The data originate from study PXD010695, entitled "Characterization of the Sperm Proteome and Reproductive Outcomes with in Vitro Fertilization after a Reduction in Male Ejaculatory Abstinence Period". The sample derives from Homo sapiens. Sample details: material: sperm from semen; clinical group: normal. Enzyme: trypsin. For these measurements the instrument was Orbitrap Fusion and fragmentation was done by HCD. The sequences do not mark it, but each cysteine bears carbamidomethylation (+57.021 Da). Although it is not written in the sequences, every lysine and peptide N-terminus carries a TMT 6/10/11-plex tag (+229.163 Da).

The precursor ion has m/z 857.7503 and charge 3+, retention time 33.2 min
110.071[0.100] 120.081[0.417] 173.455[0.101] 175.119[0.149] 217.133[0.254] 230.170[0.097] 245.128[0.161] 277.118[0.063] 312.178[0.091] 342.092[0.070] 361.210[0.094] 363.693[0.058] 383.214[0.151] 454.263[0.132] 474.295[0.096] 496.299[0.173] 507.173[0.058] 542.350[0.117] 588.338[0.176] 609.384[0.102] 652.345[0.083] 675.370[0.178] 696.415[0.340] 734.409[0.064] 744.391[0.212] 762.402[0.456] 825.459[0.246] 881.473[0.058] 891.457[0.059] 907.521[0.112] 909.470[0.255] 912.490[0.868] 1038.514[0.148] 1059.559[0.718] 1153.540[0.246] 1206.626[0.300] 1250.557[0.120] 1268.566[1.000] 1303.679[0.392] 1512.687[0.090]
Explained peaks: 110.071 is immonium H; 120.081 is immonium F; 175.119 is y1; 217.133 is PF-CO internal; 230.170 is cleaved tag; 245.128 is PF internal; 277.118 is FE internal; 312.178 is y2; 361.210 is b1; 383.214 is y3; 474.295 is b2; 496.299 is y4; 507.173 is FEDD internal; 588.338 is b3; 609.384 is y5; 652.345 is y11++; 675.370 is b4; 696.415 is y6; 734.409 is a5; 744.391 is b5-H2O; 762.402 is b5; 825.459 is y7; 881.473 is a6; 891.457 is b6-H2O; 909.470 is b6; 912.490 is y8; 1038.514 is b7; 1059.559 is y9; 1153.540 is b8; 1206.626 is y10; 1250.557 is b9-H2O; 1268.566 is b9; 1303.679 is y11; 1512.687 is b11
Matches:
1. MLNSSFEDDPFFSESILAHR | 99%
PTMs: only the fixed ones; Calculated mass: 2570.2314 Da; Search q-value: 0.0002; Source protein: Myeloid leukemia factor 1 (MLF1, P58340); Position in protein: 4-23; Taxon: Homo sapiens; Measured neutral mass: 2570.229 Da; Order not fixed by the main ion series: none